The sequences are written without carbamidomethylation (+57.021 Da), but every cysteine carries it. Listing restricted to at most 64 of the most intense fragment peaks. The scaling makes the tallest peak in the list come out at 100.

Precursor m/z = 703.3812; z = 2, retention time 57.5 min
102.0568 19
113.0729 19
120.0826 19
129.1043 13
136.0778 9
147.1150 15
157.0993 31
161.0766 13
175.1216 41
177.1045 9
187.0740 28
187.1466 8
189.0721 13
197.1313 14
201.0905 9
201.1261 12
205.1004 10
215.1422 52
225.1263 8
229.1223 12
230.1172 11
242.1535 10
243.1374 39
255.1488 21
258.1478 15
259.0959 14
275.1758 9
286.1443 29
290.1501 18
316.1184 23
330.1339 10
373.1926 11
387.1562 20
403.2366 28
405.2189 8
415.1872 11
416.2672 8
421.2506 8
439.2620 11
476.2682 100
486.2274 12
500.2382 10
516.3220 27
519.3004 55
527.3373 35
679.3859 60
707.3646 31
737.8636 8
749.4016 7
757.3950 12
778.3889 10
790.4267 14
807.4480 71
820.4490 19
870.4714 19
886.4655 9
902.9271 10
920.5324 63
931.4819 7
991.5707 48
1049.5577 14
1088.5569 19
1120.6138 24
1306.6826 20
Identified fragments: y1 +R at 175.1216; y2 +D at 290.1501; y3 +L at 403.2366; y4 +L at 516.3220; y5 +Y at 679.3859; y6 +Q at 807.4480; y7 +L at 920.5324; y8 +A at 991.5707; y9 +E at 1120.6138; y11 +GE at 1306.6826; b2 +VG at 157.0993; b3 +E at 286.1443; b4 +E at 415.1872; b5 +A at 486.2274; y6-NH3 at 790.4267; a2 at 129.1043; a3 at 258.1478; internal-GEE at 316.1184; internal-EEA at 330.1339; internal-GEEA at 387.1562; internal-LQY at 405.2189; immonium E at 102.0568; immonium Y at 136.0778
Sequence: VGEEALQYLLDR (confidence 99%)
Monoisotopic mass: 1404.7249 Da
Share of listed intensity explained: 45%
Backbone bonds with an ion: 11 of 11
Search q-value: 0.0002
Protein match: DNA primase (dnaG, A0A7Z8G463)
Protein positions: 138-149
Species: Carnobacterium divergens
Probable co-eluting peptide: ELLTQLGMPFQK, charge 2, m/z 702.89; its peaks: y1 at 147.1150; b2 at 243.1374; y2 at 275.1758; y4 at 519.3004; y6 at 707.3646; y7 at 820.4490; y9 at 1049.5577

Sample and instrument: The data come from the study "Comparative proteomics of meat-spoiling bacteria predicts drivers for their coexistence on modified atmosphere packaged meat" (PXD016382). Sample conditions: material: bacterial cells; medium: meat simulation medium; time: exponential growth phase. Protease for the digest: trypsin. Instrument: Q Exactive HF-X; fragmentation: HCD.